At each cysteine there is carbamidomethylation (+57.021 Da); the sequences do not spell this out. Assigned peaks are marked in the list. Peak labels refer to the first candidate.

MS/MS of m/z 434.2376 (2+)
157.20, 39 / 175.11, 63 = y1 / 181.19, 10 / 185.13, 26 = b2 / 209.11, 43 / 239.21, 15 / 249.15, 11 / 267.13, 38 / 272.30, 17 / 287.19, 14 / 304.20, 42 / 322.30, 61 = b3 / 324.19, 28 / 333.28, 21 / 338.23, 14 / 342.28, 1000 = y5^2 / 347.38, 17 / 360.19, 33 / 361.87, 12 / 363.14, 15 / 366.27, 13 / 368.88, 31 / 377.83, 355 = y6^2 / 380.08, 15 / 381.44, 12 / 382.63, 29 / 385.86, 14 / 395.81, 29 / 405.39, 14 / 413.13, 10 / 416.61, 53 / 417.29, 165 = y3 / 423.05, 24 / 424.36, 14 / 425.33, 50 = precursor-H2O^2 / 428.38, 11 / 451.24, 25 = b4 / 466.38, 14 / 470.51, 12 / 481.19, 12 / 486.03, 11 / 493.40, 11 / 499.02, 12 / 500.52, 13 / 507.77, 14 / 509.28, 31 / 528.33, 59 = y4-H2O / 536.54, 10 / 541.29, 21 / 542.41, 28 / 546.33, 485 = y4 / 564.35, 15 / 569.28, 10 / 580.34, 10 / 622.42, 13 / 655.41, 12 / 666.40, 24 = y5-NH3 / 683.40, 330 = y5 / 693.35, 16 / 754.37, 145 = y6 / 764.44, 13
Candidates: {"LAHELER": "95%"}
Precursor error: -0.4 ppm; Precursor neutral mass: 866.461 Da; Residues whose order the peaks leave open: L5-E6

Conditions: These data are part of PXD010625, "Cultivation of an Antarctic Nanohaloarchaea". Cell pellet bead-beaten in RIPA buffer; proteins separated on 3-8% Tris-acetate gel, silver-stained, sliced by size range, reduced, alkylated, trypsin-digested in gel; nanoLC-MS/MS on Orbitrap Fusion Lumos. Recorded for this sample: run type: fraction series; organism: Candidatus Nanohaloarchaeum antarcticus with Halorubrum lacusprofundi (enrichment co-culture); material: cells (whole cell protein extract); extract: SDS-PAGE gel slice, in-gel trypsin digest; fraction: gel slice below 52 kDa. Proteolysis: trypsin. Instrument for these spectra: Orbitrap Fusion Lumos. Expect fragment mass errors of up to 0.5 m/z.